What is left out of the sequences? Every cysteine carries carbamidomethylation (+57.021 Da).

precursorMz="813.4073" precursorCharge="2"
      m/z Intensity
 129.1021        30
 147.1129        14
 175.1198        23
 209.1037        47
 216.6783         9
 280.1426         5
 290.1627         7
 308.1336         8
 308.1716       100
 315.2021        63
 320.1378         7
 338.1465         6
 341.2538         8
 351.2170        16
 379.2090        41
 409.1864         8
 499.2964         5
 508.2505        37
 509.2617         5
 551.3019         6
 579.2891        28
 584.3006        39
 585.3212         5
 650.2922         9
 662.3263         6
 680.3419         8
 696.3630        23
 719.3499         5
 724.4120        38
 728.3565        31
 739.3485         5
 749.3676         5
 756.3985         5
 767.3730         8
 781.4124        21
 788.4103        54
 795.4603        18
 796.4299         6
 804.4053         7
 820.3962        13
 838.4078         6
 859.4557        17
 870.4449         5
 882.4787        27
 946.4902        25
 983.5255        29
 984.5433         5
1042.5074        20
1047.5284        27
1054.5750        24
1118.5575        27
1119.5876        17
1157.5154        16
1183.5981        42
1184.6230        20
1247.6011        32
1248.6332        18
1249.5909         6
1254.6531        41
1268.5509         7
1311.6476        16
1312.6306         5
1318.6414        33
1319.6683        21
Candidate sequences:
* VAHAEATSAPGGM(ox)GVVR, near certain, 99%
PTMs: oxidation on M13 | Elemental formula: C67H112N22O23S | Theoretical neutral mass: 1624.7991 Da | Share of listed intensity explained: 62% | Bonds covered: 9 of 16 | Protein match: ATP-dependent 6-phosphofructokinase (pfkA, Q0RHK8) | Organism: Frankia alni | Precursor neutral mass: 1624.800 Da | Stretches of unproven order: V1-A2, P10-V16
Explained peaks: 175.12 (y1); 788.41 (y8); 859.46 (y9); 946.49 (y10); 1047.53 (y11); 1118.56 (y12); 1247.60 (y13); 1318.64 (y14); 728.36 (y15++); 308.17 (b3); 379.21 (b4); 508.25 (b5); 579.29 (b6); 680.34 (b7); 767.37 (b8); 838.41 (b9); 724.41 (y8-CH4SO); 882.48 (y10-CH4SO); 983.53 (y11-CH4SO); 1254.65 (y14-CH4SO); 719.35 (y15-H2O++); 290.16 (b3-H2O); 662.33 (b7-H2O); 749.37 (b8-H2O); 820.40 (b9-H2O); 351.22 (a4); 781.41 (precursor-CH4SO++); 804.41 (precursor-H2O++); 209.10 (internal AH); 280.14 (internal AHA); 320.14 (internal HAE-H2O); 338.15 (internal HAE); 409.19 (internal AHAE)

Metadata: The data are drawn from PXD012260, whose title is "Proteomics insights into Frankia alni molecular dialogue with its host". Sampled organism(s): Frankia alni ACN14a. The digesting enzyme was trypsin. The instrument in this experiment was Q Exactive.